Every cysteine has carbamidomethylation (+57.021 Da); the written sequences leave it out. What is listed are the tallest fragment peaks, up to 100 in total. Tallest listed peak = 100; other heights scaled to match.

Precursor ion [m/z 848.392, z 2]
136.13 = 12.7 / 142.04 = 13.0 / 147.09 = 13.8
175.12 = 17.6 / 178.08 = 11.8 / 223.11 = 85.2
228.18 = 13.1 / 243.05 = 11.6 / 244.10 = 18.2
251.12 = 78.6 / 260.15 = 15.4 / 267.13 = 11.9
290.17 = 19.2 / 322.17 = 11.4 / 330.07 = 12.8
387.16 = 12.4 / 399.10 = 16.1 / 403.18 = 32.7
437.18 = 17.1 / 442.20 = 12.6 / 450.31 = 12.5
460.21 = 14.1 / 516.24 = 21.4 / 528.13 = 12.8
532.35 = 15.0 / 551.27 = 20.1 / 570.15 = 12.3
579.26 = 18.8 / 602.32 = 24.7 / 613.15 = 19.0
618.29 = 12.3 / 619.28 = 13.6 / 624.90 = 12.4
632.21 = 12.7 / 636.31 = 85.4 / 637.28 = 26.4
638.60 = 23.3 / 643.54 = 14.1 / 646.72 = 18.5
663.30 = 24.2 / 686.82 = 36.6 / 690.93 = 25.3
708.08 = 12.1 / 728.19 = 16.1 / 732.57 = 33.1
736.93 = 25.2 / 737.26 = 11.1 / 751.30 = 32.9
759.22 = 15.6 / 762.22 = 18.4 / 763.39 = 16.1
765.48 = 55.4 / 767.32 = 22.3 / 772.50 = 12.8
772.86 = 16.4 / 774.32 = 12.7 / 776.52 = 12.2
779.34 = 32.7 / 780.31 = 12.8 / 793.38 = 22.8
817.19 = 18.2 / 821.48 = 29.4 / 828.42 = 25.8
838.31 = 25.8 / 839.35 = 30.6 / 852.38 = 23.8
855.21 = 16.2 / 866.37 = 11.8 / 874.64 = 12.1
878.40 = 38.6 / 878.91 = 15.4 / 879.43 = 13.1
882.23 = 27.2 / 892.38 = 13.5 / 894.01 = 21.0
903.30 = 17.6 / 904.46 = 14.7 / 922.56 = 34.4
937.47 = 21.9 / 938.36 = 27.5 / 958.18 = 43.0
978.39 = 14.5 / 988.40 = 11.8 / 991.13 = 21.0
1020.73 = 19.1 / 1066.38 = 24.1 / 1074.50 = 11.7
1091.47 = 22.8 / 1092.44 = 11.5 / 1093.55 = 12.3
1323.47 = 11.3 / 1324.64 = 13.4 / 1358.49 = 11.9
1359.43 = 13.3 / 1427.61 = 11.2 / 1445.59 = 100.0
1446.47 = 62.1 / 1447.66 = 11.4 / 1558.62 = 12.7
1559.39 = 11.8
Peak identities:
- imm. Y, 136.13
- y1, 175.12
- a2, 223.11
- b2, 251.12
- y2, 322.17
- y3, 450.31
- a5, 602.32
- y4-H2O, 618.29
- y4-NH3, 619.28
- y4, 636.31
- y4 M+1, 637.28
- y5, 751.30
- b6, 759.22
- y6, 838.31
- precursor-H2O 2+, 839.35
- y7, 937.47
- y8, 1066.38
- y10, 1358.49
- y11-H2O, 1427.61
- y11, 1445.59
- y11 M+1, 1446.47
- y12, 1558.62
Proposed sequence: HLSYEEVSDWQFR - confident
Modifications: none
Calculated mass: 1694.7689 Da
Bonds covered: 11 of 12
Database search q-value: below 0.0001
Taxon: Trichodesmium erythraeum

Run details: The sample derives from Trichodesmium erythraeum IMS101. Conditions of this sample: strain: IMS101. Cleaved with trypsin. Instrument for these spectra: Orbitrap Fusion. The fragment scans are low resolution (about ±0.5 m/z).